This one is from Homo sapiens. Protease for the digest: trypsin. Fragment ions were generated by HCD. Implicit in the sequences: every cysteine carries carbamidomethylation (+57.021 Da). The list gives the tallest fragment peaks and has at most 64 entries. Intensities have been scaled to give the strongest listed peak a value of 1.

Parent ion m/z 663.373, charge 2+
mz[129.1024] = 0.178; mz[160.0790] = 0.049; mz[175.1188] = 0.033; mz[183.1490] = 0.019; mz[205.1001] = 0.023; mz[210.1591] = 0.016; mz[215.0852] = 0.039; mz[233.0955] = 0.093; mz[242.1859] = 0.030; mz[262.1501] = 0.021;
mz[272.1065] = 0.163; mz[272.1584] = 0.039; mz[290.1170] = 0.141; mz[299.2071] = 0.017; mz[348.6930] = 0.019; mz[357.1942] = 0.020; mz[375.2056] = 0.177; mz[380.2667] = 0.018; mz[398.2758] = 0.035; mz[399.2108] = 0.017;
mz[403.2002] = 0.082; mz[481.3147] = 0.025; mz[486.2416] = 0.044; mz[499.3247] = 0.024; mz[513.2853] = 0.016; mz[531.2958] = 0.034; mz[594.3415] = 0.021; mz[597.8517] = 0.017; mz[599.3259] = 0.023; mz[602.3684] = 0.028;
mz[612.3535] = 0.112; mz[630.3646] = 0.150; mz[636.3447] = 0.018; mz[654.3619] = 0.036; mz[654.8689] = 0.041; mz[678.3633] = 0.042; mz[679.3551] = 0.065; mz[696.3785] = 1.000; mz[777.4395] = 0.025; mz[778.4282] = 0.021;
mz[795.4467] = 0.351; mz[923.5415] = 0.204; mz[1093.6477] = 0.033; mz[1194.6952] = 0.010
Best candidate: MTGLKVPLSHSR
ID confidence: 99%
Molecular formula: C57H100N18O16S; Share of listed intensity explained: 89%; Protein: Cathepsin K (CTSK, P43235); Neutral mass: 1324.731 Da
Matched peaks: y1 = 175.1188 | y2 = 262.1501 | y3 = 399.2108 | y4 = 486.2416 | y5 = 599.3259 | y6 = 696.3785 | y6^2+ = 348.6930 | y7 = 795.4467 | y8 = 923.5415 | y10 = 1093.6477 | y11 = 1194.6952 | y11^2+ = 597.8517 | b2 = 233.0955 | b3 = 290.1170 | b4 = 403.2002 | b5 = 531.2958 | b6 = 630.3646 | y6-H2O = 678.3633 | y6-NH3 = 679.3551 | y7-H2O = 777.4395 | y7-NH3 = 778.4282 | b2-H2O = 215.0852 | b3-H2O = 272.1065 | b5-H2O = 513.2853 | b6-H2O = 612.3535 | a2 = 205.1001 | a4 = 375.2056 | a6 = 602.3684 | p-H2O^2+ = 654.3619 | internal LK = 242.1859 | internal TGL = 272.1584 | internal GLK = 299.2071 | internal GLKV = 398.2758 | p-H2O^2+ isotope = 654.8689